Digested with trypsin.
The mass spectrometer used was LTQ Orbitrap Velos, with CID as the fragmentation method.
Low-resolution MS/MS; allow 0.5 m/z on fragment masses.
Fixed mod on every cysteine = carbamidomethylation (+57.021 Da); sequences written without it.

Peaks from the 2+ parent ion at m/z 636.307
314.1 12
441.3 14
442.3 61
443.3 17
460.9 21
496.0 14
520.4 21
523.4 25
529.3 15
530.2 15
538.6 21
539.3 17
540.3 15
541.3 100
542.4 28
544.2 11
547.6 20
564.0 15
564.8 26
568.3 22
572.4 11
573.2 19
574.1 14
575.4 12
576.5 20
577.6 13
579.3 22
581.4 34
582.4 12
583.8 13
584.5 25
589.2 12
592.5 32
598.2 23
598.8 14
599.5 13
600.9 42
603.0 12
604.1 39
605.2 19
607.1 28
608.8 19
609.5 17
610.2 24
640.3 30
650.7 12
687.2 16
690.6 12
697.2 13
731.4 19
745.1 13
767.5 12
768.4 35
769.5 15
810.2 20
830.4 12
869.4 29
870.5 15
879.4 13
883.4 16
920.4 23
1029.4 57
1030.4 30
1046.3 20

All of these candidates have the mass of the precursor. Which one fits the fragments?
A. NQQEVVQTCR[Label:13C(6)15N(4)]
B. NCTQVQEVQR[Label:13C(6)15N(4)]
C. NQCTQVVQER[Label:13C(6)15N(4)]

C fits best.

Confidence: 0.99
Fragment assignments:
y2	314.1
y3	442.3
y4	541.3
y5	640.3
y6	768.4
y7	869.4
y8	1029.4
y9^2+	579.3
b6	731.4
b7	830.4
y3 isotope	443.3
y4 isotope	542.4
y6 isotope	769.5
y7 isotope	870.5
y8 isotope	1030.4